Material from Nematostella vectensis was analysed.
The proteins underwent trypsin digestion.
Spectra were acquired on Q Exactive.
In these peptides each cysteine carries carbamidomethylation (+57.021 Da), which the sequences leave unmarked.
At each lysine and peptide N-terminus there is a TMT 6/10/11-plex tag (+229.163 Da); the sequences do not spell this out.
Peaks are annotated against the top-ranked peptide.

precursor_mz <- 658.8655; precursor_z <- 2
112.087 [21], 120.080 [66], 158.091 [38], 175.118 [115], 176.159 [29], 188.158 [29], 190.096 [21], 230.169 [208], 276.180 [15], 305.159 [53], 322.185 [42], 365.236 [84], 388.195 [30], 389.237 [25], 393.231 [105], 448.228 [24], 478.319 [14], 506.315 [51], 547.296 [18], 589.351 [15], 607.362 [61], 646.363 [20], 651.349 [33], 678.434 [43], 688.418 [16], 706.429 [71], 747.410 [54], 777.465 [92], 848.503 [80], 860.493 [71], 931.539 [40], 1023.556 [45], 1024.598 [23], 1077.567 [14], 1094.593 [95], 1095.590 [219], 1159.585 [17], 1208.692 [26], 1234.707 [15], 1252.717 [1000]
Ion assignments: 112.087 = imm. R-NH3, 120.080 = imm. F, 158.091 = y1-NH3, 175.118 = y1, 230.169 = cleaved tag, 305.159 = y2-NH3, 322.185 = y2, 365.236 = a1, 393.231 = b1, 478.319 = a2, 506.315 = b2, 547.296 = y5-CH4SO, 589.351 = b3-H2O, 607.362 = b3, 646.363 = y6-CH4SO, 678.434 = a4, 688.418 = b4-H2O, 706.429 = b4, 747.410 = y7-CH4SO, 777.465 = b5, 848.503 = b6, 860.493 = y8-CH4SO, 931.539 = b7-CH4SO
Best hit: YLTVAAM[Oxidation]FR
Certainty: very strong, 99%
Other possibilities: none
Modifications: oxidation on M7
Formula: C58[13C]4H98N13[15N]O15S
Order not fixed by the main ion series: none